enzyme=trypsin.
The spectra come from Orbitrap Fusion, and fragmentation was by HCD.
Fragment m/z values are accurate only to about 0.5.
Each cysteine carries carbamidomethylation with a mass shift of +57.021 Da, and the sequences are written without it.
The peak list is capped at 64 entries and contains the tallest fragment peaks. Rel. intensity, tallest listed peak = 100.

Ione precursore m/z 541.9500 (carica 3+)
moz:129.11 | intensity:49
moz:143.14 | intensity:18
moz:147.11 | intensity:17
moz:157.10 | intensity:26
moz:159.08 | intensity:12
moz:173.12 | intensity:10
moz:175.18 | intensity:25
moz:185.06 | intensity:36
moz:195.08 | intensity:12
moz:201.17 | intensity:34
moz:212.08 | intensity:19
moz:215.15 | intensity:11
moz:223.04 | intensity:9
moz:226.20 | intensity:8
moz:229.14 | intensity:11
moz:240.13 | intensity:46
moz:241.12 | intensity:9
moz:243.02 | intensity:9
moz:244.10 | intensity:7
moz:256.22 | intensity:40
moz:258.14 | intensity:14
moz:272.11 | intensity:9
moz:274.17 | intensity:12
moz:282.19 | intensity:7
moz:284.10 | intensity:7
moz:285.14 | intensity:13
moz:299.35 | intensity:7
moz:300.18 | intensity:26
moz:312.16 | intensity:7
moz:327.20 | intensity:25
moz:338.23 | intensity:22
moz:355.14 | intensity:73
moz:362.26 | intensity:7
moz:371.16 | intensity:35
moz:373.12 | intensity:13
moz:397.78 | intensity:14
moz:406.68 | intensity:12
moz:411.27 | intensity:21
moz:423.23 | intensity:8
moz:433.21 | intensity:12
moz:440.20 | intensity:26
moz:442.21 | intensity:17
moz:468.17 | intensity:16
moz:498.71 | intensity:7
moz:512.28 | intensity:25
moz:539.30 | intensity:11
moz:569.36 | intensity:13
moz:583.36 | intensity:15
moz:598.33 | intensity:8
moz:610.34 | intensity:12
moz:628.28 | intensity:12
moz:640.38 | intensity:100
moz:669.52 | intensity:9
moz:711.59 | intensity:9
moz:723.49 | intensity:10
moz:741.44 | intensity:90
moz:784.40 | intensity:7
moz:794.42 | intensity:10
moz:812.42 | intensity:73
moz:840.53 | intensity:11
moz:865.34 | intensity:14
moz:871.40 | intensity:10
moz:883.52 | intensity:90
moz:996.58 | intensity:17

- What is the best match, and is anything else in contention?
  EQDIAAIAATGATHVR, 0.99

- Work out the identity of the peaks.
  157.10: y1-H2O | 175.18: y1 | 240.13: b2-H2O | 256.22: y2-H2O | 258.14: b2 | 274.17: y2 | 355.14: b3-H2O | 371.16: y7^2 or b7^2 | 373.12: b3 | 397.78: b8-H2O^2 or y8-H2O^2 | 406.68: y8^2 or b8^2 | 411.27: y3 | 433.21: b9-H2O^2 or y9-H2O^2 | 442.21: b9^2 or y9^2 | 498.71: y10^2 | 512.28: y4 | 539.30: b5-H2O | 583.36: y5 | 598.33: b13-H2O^2 | 610.34: b6-H2O | 628.28: b6 | 640.38: y6 | 741.44: y7 or b7 | 784.40: a8 | 794.42: b8-H2O or y8-H2O | 812.42: y8 or b8 | 883.52: y9 or b9 | 996.58: y10

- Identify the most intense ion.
  The peak at m/z 640.38 is y6: the last 6 residues (GATHVR), charge 1+.

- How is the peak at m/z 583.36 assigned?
  m/z 583.36 = y5; the last 5 residues (ATHVR), charge 1+.

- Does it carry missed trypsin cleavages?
  The peptide contains none.